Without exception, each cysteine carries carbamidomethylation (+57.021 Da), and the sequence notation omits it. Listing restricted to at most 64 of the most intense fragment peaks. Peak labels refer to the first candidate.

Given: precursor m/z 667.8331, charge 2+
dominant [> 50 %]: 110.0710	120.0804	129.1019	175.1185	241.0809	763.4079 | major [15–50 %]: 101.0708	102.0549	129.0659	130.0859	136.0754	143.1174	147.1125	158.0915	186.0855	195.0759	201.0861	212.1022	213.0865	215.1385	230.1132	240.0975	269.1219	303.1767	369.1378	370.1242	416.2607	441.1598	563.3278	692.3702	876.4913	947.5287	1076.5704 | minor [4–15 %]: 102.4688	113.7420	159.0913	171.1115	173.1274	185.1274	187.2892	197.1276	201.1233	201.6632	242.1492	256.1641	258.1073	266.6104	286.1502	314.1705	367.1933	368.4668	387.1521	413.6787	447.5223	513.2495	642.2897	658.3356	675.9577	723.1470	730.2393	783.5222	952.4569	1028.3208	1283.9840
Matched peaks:
y1 +R	175.1185
y2 +Q	303.1767
y3 +L	416.2607
y4 +F	563.3278
y5 +E	692.3702
y6 +A	763.4079
y7 +L	876.4913
y8 +A	947.5287
y9 +E	1076.5704
b2 +QE	258.1073
b3 +E	387.1521
y1-NH3	158.0915
y2-NH3	286.1502
b2-H2O	240.0975
b2-NH3	241.0809
b3-H2O	369.1378
b3-NH3	370.1242
b4-NH3	441.1598
a1	101.0708
a2	230.1132
precursor-H2O++	658.3356
internal AL	185.1274
internal EA	201.0861
internal LQ	242.1492
internal ALA	256.1641
internal EAL	314.1705
imm E	102.0549
imm F	120.0804
First choice: QEEALAEFLQR via the M+1 peak - 0.90
Modifications: none; Calculated mass: 1332.6674 Da; Matched intensity: 58%; Neutral mass: 1333.652 Da (M+1 peak)

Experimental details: Source species: Homo sapiens. Sample details: clinical group: histologically normal; time: adult; material: esophagus; extract: SDS-PAGE gel protein fractionation; method: gel fractionation, LTQ Orbitrap Velos; fraction: 22. Digest: trypsin. The technique used to fragment the peptides was HCD.